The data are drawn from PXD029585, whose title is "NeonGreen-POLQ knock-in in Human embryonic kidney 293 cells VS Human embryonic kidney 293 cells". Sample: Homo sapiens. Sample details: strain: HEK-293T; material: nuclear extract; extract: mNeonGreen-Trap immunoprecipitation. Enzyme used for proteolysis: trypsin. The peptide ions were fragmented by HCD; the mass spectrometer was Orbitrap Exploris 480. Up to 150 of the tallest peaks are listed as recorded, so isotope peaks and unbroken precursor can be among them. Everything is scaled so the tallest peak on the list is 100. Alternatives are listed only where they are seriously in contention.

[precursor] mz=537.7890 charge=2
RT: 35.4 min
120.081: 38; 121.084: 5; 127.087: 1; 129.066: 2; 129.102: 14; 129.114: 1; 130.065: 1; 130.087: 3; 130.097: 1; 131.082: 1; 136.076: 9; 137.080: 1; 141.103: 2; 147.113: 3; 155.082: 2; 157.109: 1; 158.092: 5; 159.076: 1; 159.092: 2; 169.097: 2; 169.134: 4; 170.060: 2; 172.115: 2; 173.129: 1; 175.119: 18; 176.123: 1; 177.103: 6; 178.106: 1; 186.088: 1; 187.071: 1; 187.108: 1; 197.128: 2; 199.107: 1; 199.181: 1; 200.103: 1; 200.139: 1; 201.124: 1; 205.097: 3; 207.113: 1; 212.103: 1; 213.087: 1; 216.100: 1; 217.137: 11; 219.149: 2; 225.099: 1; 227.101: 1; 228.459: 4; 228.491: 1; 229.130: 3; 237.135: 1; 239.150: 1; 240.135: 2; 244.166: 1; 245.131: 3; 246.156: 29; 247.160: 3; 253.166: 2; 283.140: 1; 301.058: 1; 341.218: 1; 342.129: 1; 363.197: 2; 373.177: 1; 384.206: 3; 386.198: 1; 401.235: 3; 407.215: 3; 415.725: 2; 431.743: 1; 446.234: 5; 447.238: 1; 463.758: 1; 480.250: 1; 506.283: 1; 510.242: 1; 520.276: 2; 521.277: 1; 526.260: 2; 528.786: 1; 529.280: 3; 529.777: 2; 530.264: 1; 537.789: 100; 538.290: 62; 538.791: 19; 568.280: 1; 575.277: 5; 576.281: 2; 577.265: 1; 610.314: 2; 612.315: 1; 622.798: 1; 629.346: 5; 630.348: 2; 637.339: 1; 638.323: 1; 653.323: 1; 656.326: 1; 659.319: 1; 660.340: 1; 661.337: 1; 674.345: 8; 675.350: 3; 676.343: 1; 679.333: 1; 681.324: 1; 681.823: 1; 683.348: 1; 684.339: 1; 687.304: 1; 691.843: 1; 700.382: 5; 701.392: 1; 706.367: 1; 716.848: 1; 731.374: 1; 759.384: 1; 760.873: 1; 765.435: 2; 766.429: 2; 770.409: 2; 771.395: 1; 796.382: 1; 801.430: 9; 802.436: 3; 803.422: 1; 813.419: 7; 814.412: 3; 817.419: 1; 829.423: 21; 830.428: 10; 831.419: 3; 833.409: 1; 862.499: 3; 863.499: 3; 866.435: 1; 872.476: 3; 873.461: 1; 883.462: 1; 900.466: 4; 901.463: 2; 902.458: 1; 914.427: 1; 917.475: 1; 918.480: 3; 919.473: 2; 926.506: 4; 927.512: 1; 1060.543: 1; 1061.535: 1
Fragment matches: 175.119 -> y1, 246.156 -> y2, 446.234 -> y4, 575.277 -> y5, 674.345 -> y6, 415.725 -> y7^2, 245.131 -> b2, 401.235 -> b3, 629.346 -> b5, 700.382 -> b6, 829.423 -> b7, 900.466 -> b8, 157.109 -> y1-18, 158.092 -> y1-17, 229.130 -> y2-17, 656.326 -> y6-18, 813.419 -> y7-17, 407.215 -> y7-17^2, 926.506 -> y8-17, 463.758 -> y8-17^2, 384.206 -> b3-17, 612.315 -> b5-17, 683.348 -> b6-17, 217.137 -> a2, 801.430 -> a7, 528.786 -> parent-18^2, 529.280 -> parent-17^2, 537.789 -> parent^2, 129.114 -> R immonium, 176.123 -> y1 13C, 247.160 -> y2 13C, 447.238 -> y4 13C, 529.777 -> parent-17^2 13C, 538.290 -> parent^2 13C, 538.791 -> parent^2 13C2, 576.281 -> y5 13C, 630.348 -> b5 13C, 675.350 -> y6 13C, 802.436 -> a7 13C, 830.428 -> b7 13C, 901.463 -> b8 13C, 927.512 -> y8-17 13C
Leading candidate: MLRVEAEAR, high
Elemental formula: C44H79N15O14S
Theoretical neutral mass: 1073.5652 Da
Share of listed intensity explained: 64%
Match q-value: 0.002
Organism: Homo sapiens
Measured neutral mass: 1073.563 Da
Order taken from the database: M1-L2